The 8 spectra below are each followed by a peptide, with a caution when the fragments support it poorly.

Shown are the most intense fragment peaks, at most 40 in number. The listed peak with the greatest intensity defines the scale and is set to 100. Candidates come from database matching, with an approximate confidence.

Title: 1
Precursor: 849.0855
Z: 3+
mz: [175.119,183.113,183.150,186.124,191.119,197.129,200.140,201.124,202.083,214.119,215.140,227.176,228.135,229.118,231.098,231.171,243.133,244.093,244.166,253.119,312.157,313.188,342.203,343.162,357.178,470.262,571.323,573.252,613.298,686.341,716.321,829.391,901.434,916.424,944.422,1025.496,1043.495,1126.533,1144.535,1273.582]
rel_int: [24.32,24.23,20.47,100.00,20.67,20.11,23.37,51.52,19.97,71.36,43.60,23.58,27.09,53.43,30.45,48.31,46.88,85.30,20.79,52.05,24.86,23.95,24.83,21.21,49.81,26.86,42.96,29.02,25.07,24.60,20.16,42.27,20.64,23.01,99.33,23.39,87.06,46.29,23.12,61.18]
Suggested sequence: LEDKDDLDVTELSNEELLDQLV
Estimated confidence: good, 90%
Next best: none
Formula: C108H177N25O45 | Precursor error: +0.6 ppm | Backbone bonds with an ion: 8 of 21
Matched peaks: 944.422 is b8; 1043.495 is b9; 1273.582 is b11; 357.178 is internal-LDQ; 231.171 is y2; 243.133 is b2; 1126.533 is b10-H2O; 215.140 is a2; 829.391 is b7; 470.262 is internal-LLDQ; 342.203 is y3-NH3; 1025.496 is b9-H2O; 1144.535 is b10; 916.424 is a8; 716.321 is b6

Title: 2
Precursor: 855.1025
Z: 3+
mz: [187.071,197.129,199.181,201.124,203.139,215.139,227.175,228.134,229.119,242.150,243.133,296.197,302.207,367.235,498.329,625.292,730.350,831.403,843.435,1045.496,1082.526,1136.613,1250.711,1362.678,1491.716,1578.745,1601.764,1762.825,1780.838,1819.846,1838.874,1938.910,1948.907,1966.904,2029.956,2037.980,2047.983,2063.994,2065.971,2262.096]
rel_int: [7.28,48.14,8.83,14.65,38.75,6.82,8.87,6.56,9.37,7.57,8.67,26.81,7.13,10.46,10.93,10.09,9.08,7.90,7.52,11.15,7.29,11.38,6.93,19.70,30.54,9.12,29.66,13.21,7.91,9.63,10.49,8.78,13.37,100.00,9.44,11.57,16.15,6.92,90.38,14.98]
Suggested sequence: KTFSHELSDFGLESTTGEVPVVAI
Estimated confidence: firm, 99%
Next best: none
Formula: C115H179N27O39 | Precursor error: +0.1 ppm | Backbone bonds with an ion: 12 of 23
Matched peaks: 1966.904 is b18; 2065.971 is b19; 197.129 is internal-VP; 203.139 is y2; 1491.716 is b13; 296.197 is internal-VPV; 1362.678 is b12; 2262.096 is b21; 201.124 is internal-LS; 1948.907 is b18-H2O; 1762.825 is b16-H2O; 2037.980 is a19; 1045.496 is b9; 498.329 is y5; 367.235 is internal-PVVA; 625.292 is b11^2; 1819.846 is b17-H2O; 229.119 is internal-EV; 1578.745 is b14; 730.350 is b6; 1938.910 is a18; 243.133 is internal-EL; 1780.838 is b16; 843.435 is b7; 187.071 is internal-GE; 302.207 is y3; 215.139 is internal-EL-CO

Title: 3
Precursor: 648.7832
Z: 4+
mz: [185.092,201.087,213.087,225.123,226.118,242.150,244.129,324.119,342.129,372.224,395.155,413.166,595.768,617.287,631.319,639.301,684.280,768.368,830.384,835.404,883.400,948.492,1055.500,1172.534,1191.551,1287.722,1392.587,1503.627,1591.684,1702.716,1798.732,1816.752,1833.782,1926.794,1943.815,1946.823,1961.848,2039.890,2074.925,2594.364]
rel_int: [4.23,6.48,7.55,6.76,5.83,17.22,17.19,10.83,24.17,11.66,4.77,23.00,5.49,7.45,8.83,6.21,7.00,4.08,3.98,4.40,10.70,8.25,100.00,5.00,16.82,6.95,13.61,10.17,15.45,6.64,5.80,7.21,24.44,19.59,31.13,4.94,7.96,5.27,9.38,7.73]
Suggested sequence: unknown

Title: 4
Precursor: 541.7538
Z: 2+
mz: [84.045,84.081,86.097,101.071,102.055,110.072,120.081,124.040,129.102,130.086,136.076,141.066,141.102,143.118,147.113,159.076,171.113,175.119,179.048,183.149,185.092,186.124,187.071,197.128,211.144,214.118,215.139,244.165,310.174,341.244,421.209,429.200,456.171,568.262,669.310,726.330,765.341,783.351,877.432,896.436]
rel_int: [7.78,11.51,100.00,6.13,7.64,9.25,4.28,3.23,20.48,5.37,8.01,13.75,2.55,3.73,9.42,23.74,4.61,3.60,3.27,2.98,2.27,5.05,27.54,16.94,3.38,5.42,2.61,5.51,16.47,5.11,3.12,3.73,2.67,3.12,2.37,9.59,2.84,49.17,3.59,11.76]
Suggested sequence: GEIGGTEEYK
Estimated confidence: firm, 99%
Next best: none
Formula: C46H71N11O19 | Precursor error: +0.3 ppm | Backbone bonds with an ion: 7 of 9
Matched peaks: 86.097 is immonium L/I; 783.351 is y7; 187.071 is b2; 159.076 is a2; 129.102 is y1-H2O; 310.174 is y2; 896.436 is y8; 84.081 is immonium K-NH3; 726.330 is y6; 147.113 is y1; 136.076 is immonium Y; 84.045 is immonium E-H2O; 102.055 is immonium E; 130.086 is y1-NH3; 171.113 is internal-IG; 143.118 is internal-IG-CO; 568.262 is y4; 421.209 is y3-H2O; 765.341 is y7-H2O; 669.310 is y5

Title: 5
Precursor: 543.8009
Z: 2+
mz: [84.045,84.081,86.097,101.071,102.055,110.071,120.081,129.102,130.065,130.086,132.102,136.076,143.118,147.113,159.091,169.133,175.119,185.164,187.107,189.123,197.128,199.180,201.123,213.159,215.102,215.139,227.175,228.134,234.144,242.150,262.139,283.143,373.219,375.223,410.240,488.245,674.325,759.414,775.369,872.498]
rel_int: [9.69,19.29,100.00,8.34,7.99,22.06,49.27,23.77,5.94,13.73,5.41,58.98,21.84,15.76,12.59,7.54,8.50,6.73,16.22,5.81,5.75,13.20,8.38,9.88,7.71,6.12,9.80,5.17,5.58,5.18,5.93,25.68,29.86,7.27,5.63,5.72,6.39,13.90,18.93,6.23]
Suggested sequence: DVLHQIFSK
Estimated confidence: fair, 70%
Next best: none
Matched peaks: 86.097 is immonium L/I; 120.081 is immonium F; 129.102 is y1-H2O; 110.071 is immonium H; 84.081 is immonium K-NH3; 187.107 is a2; 147.113 is y1; 759.414 is y6; 130.086 is y1-NH3; 213.159 is internal-VL; 84.045 is immonium Q-NH3; 101.071 is immonium Q; 215.102 is b2; 185.164 is internal-VL-CO; 872.498 is y7; 234.144 is y2; 242.150 is internal-QI

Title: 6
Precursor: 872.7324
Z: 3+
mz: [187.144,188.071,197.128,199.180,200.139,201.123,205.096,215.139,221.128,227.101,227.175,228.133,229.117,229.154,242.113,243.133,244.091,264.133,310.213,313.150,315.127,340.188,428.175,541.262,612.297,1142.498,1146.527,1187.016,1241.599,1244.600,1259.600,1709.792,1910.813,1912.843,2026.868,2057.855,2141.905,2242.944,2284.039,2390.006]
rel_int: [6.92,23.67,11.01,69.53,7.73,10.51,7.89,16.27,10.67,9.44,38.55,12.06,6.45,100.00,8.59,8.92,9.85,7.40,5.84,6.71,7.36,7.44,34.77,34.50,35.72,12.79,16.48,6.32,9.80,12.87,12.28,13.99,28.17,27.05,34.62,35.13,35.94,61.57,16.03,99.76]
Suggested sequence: LLFTDDSDSENLPFRPEGLDQW with a sodium ion in place of a proton (+21.982 Da) (unlocalised)
Estimated confidence: tentative, 40%
Next best: none
Matched peaks: 2390.006 is y20; 199.180 is a2; 2242.944 is y19; 227.175 is b2; 2141.905 is y18; 2026.868 is y17; 2284.039 is b20; 1709.792 is y14; 1244.600 is y10; 228.133 is internal-NL; 201.123 is internal-LD-CO; 244.091 is internal-DQ; 227.101 is internal-PE; 205.096 is y1; 200.139 is internal-NL-CO; 229.117 is internal-LD

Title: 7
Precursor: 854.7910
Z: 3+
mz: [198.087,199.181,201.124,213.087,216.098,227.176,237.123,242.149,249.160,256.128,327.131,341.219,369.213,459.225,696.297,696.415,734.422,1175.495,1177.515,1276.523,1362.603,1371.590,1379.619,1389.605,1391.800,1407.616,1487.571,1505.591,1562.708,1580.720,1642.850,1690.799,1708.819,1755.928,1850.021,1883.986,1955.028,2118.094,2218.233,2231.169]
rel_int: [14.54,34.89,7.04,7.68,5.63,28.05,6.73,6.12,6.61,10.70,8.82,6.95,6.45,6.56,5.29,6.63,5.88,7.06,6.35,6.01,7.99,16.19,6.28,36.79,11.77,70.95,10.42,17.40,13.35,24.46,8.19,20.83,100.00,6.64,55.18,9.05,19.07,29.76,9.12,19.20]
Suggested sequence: (cam)-GTEPSALPFVDPNARPLAPEVSIK
Estimated confidence: speculative, 35%
Next best: none
Matched peaks: 1850.021 is y17; 198.087 is b2-H2O; 1391.800 is y13; 2218.233 is y21; 327.131 is b3-H2O; 696.415 is y13^2; 216.098 is b2

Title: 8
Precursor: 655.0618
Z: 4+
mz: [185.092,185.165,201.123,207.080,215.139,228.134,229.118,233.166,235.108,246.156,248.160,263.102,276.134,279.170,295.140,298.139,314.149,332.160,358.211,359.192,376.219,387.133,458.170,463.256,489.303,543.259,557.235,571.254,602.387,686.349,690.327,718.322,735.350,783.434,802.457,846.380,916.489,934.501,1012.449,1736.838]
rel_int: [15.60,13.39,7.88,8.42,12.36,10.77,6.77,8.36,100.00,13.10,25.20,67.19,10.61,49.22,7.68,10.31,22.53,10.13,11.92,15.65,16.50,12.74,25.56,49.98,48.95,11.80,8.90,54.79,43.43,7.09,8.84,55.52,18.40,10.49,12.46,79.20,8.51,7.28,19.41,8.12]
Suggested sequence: unassigned

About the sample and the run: Organism: Mus musculus. The protein sample was treated with trypsin for digestion. The experiment used timsTOF as its mass spectrometer. Charge deconvolution was applied to those fragments whose charge was readable.